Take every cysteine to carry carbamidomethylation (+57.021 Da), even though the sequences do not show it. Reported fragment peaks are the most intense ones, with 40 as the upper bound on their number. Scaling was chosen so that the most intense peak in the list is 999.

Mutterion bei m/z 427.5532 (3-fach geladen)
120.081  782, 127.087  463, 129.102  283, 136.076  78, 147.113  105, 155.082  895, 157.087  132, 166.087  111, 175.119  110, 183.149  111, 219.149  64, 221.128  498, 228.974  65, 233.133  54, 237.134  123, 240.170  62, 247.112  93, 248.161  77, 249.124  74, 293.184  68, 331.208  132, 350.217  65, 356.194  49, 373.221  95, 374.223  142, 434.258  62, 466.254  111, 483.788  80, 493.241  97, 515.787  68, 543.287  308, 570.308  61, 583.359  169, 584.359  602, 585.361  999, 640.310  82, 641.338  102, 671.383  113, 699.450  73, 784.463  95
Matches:
- VHLYGAFNMTK - confident, 99%
Mods: none; Formula: C59H89N15O15S; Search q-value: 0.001; Measured neutral mass: 1279.638 Da; Residues the ladder does not order: V1-H2, Y4-G5, N8-M9
Peak annotations:
120.081  782 [imm. F], 127.087  463 [unknown], 129.102  283 [y1-18], 136.076  78 [imm. Y], 147.113  105 [y1], 155.082  895 [unknown], 157.087  132 [unknown], 166.087  111 [unknown], 175.119  110 [unknown], 183.149  111 [unknown], 219.149  64 [unknown], 221.128  498 [unknown], 228.974  65 [unknown], 233.133  54 [unknown], 237.134  123 [b2], 240.170  62 [unknown], 247.112  93 [unknown], 248.161  77 [y2], 249.124  74 [unknown], 293.184  68 [unknown], 331.208  132 [unknown], 350.217  65 [b3], 356.194  49 [unknown], 373.221  95 [unknown], 374.223  142 [unknown], 434.258  62 [unknown], 466.254  111 [unknown], 483.788  80 [unknown], 493.241  97 [y4], 515.787  68 [unknown], 543.287  308 [unknown], 570.308  61 [b5], 583.359  169 [unknown], 584.359  602 [unknown], 585.361  999 [unknown], 640.310  82 [y5], 641.338  102 [b6], 671.383  113 [unknown], 699.450  73 [unknown], 784.463  95 [unknown]
Looks chimeric with: TFVM[Oxidation]IKPDGVR [z=3] - y1 175.119, b2 249.124, y3 331.208, y5 543.287, y6 671.383, y7 784.463

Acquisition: Conditions of this sample: organism: Metallosphaera javensis; material: whole cells; treatment: none (host monoculture). Digested with trypsin. The instrument in this experiment was Orbitrap Exploris 480; ions were fragmented by HCD.